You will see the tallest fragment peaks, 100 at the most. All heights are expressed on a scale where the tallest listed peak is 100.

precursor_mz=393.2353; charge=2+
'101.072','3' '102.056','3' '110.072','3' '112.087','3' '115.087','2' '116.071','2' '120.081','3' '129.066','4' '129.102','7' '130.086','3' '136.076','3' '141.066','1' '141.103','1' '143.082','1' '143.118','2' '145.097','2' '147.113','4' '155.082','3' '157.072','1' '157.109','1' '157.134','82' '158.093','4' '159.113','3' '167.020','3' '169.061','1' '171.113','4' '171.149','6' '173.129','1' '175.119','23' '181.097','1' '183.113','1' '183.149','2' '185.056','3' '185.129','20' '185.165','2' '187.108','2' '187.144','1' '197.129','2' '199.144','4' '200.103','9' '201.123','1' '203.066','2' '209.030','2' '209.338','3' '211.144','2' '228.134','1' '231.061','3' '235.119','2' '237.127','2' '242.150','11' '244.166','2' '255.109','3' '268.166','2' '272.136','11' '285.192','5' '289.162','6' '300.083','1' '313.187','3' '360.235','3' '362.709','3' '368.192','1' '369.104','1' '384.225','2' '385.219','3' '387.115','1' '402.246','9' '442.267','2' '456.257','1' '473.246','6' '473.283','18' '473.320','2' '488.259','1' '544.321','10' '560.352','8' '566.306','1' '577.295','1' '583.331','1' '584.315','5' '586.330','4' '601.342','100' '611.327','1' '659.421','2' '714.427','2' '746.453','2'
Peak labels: 175.119 (y(1) +R), 289.162 (y(2) +N), 402.246 (y(3) +I), 473.283 (y(4) +A), 544.321 (y(5) +A), 601.342 (y(6) +G), 714.427 (y(7) +L), 185.129 (b(2) +AL), 242.150 (b(3) +G), 313.187 (b(4) +A), 384.225 (b(5) +A), 157.109 (y(1)-H2O), 158.093 (y(1)-NH3), 272.136 (y(2)-NH3), 385.219 (y(3)-NH3), 456.257 (y(4)-NH3), 584.315 (y(6)-NH3), 157.134 (a(2)), 285.192 (a(4)), 101.072 (internal-GA-CO), 115.087 (internal-AA-CO), 129.066 (internal-GA), 143.082 (internal-AA), 143.118 (internal-LG-CO), 171.113 (internal-LG), 200.103 (internal-GAA), 228.134 (internal-IN), 112.087 (imm(R-NH3))
Peptide candidates:
1) ALGAAINR, probability 99%
PTMs: none
Calculated mass: 784.4555 Da
Error: +0.6 ppm
Bond coverage: 7 of 7
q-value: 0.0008
Residues whose order the peaks leave open: none

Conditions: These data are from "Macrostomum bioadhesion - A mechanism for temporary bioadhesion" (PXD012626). Taxon: Macrostomum lignano. Experimental condition: strain: DV1. The protease used was trypsin. The spectra come from Q Exactive, and fragmentation was by HCD.